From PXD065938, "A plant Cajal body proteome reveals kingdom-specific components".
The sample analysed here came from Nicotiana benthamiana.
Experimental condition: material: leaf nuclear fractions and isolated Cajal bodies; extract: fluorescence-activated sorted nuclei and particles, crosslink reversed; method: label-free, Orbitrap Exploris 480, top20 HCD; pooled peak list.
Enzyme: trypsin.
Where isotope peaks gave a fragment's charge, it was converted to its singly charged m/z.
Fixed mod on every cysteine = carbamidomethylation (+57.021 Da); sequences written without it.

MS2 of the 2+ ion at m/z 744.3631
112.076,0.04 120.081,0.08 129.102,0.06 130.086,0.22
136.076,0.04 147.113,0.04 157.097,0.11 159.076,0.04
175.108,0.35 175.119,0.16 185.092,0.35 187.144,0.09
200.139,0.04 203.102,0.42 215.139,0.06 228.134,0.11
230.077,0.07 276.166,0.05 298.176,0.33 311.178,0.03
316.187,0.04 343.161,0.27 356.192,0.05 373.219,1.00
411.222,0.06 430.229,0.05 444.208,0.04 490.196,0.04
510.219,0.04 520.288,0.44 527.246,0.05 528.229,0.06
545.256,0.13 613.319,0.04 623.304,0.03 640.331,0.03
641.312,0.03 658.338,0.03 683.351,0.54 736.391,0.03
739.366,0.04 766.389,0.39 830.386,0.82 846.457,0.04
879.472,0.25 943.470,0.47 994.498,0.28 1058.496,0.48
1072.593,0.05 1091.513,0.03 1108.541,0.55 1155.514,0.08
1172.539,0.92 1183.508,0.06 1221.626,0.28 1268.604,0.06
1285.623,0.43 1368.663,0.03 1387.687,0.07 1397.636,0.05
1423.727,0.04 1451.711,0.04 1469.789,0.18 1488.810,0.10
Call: TTLNDIM(ox)YFPTR
Estimated confidence: 99%
Elemental formula: C66H102N16O21S; Calculated mass: 1486.7126 Da; Precursor mass error: -0.7 ppm; Explained intensity: 87%; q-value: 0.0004; Observed mass: 1486.712 Da; Residues whose order the peaks leave open: none
Annotation: 120.081 (F immonium); 136.076 (Y immonium); 175.108 (a2); 175.119 (y1); 185.092 (b2-18); 187.144 (int TL-28); 200.139 (int LN-28); 203.102 (b2); 215.139 (int TL); 228.134 (int LN); 230.077 (int ND); 276.166 (y2); 298.176 (b3-18); 316.187 (b3); 343.161 (int LND); 356.192 (y3-17); 373.219 (y3); 430.229 (b4); 444.208 (int TLND); 490.196 (int NDIM(ox)); 520.288 (y4); 527.246 (b5-18); 528.229 (b5-17); 545.256 (b5); 640.331 (b6-18); 641.312 (b6-17); 658.338 (b6); 683.351 (y5); 766.389 (y6-64); 830.386 (y6); 879.472 (y7-64); 943.470 (y7); 994.498 (y8-64); 1058.496 (y8); 1108.541 (y9-64); 1155.514 (y9-17); 1172.539 (y9); 1221.626 (y10-64); 1268.604 (y10-17); 1285.623 (y10); 1368.663 (y11-18)